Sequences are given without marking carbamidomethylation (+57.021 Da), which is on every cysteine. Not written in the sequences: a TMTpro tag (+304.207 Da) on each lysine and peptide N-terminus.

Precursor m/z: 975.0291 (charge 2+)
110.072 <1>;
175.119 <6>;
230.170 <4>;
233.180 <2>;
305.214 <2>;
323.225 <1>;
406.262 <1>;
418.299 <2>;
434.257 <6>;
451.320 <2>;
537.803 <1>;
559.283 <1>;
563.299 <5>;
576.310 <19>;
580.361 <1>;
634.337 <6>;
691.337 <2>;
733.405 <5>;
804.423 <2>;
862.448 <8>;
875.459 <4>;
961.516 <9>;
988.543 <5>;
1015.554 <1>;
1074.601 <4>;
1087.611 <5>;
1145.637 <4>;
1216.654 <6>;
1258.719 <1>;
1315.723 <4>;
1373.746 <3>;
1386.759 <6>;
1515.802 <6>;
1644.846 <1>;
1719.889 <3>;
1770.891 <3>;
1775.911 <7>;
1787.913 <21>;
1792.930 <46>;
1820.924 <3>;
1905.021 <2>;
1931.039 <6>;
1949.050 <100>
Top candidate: EEAVEVLAIDNTSVR - 99%
Calculated mass: 1948.0438 Da | Error: -0.1 ppm | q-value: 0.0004 | Protein: Methylmalonyl-CoA mutase, mitochondrial (MUT, A0A9F2R2I6) | Protein positions: 495-509 | Species: Python bivittatus | Precursor neutral mass: 1948.044 Da | Order taken from the database: N11-V14
Peak identities:
110.072 <1> (unknown);
175.119 <6> (y1);
230.170 <4> (unknown);
233.180 <2> (unknown);
305.214 <2> (tag ion);
323.225 <1> (unknown);
406.262 <1> (a1);
418.299 <2> (unknown);
434.257 <6> (b1);
451.320 <2> (unknown);
537.803 <1> (unknown);
559.283 <1> (y5-NH3);
563.299 <5> (b2);
576.310 <19> (y5);
580.361 <1> (unknown);
634.337 <6> (b3);
691.337 <2> (y6);
733.405 <5> (b4);
804.423 <2> (y7);
862.448 <8> (b5);
875.459 <4> (y8);
961.516 <9> (b6);
988.543 <5> (y9);
1015.554 <1> (unknown);
1074.601 <4> (b7);
1087.611 <5> (y10);
1145.637 <4> (b8);
1216.654 <6> (y11);
1258.719 <1> (b9);
1315.723 <4> (y12);
1373.746 <3> (b10);
1386.759 <6> (y13);
1515.802 <6> (y14);
1644.846 <1> (unknown);
1719.889 <3> (unknown);
1770.891 <3> (unknown);
1775.911 <7> (unknown);
1787.913 <21> (unknown);
1792.930 <46> (unknown);
1820.924 <3> (unknown);
1905.021 <2> (unknown);
1931.039 <6> (unknown);
1949.050 <100> (prec)

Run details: Organism: Python bivittatus. Conditions of this sample: material: heart ventricle tissue; mixed: pooled feeding timepoints (TMT multiplex). Proteins were proteolysed with trypsin. The data come from Q Exactive HF-X. These are deconvoluted peaks, so an ion of higher charge, the precursor included, can appear at its 1+ m/z.